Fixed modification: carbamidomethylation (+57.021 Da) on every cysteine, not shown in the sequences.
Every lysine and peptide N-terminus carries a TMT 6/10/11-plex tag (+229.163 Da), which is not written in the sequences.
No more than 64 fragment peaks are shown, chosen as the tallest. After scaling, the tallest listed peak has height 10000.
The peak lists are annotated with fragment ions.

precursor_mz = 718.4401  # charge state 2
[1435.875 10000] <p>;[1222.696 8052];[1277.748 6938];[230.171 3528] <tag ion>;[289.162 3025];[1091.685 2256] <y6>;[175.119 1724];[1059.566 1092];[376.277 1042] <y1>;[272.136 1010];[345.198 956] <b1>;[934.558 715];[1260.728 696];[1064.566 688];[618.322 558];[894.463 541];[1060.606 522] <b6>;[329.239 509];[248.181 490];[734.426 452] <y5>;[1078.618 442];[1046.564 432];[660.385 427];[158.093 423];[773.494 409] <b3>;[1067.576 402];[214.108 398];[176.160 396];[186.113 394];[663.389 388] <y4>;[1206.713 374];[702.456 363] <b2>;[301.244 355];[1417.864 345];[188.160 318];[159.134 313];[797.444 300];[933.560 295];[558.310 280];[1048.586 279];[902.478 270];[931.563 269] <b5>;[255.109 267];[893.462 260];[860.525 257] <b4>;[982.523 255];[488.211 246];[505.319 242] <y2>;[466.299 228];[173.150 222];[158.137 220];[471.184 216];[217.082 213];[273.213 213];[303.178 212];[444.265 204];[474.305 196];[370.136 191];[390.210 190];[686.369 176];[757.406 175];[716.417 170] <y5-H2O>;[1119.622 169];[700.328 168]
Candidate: DKASAEK
Estimated confidence: high
Chemical formula: C54[13C]12H113N12[15N]3O19 | Share of listed intensity explained: 36% | Backbone bonds with an ion: 6 of 6 | Neutral mass: 1434.866 Da

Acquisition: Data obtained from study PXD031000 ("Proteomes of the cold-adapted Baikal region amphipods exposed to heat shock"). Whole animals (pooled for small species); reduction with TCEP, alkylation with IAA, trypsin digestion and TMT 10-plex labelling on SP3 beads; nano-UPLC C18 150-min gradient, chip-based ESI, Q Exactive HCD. The enzyme used for digestion was trypsin. Data acquired on Q Exactive. Charge deconvolution was applied to those fragments whose charge was readable.